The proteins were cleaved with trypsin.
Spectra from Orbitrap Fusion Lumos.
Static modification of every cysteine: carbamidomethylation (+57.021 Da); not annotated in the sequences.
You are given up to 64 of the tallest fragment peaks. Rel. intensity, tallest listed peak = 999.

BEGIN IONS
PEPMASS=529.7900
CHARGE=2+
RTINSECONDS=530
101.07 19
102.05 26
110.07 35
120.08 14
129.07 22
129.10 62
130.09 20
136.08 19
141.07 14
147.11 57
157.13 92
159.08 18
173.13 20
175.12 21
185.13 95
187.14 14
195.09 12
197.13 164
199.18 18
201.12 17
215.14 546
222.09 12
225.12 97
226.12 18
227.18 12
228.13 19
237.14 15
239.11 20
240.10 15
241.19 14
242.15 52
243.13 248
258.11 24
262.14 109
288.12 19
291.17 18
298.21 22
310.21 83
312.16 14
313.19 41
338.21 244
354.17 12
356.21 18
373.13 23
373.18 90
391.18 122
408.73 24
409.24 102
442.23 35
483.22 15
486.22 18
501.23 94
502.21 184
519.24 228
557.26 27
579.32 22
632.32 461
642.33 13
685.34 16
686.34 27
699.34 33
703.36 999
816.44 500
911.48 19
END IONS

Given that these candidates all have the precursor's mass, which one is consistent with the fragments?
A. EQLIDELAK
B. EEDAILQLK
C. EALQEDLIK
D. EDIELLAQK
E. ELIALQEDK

E fits best. The number of matched b and y ions is 2 for A, 1 for B, 2 for C, 1 for D and 10 for E.

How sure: 0.99
Ions assigned: y(6) 703.36; a(2) 215.14; y(7) 816.44; y(5) 632.32; b(2) 243.13; b(3)-H2O 338.21; y(4) 519.24; y(4)-NH3 502.21; y(3) 391.18; y(2) 262.14; b(4)-H2O 409.24; b(2)-H2O 225.12; int IA 185.13; y(4)-H2O 501.23; int IA-CO 157.13; y(1)-H2O 129.10; y(1) 147.11; int LQ 242.15; int ALQ 313.19; int ALQE 442.23; y(6)-NH3 686.34; a(1) 102.05; int QE 258.11; y(7)²⁺ 408.73; int LIA 298.21; y(1)-NH3 130.09; Imm-Q 101.07; int LI-CO 199.18; b(3) 356.21; y(6)-H2O 685.34; int QE-H2O 240.10; int LI 227.18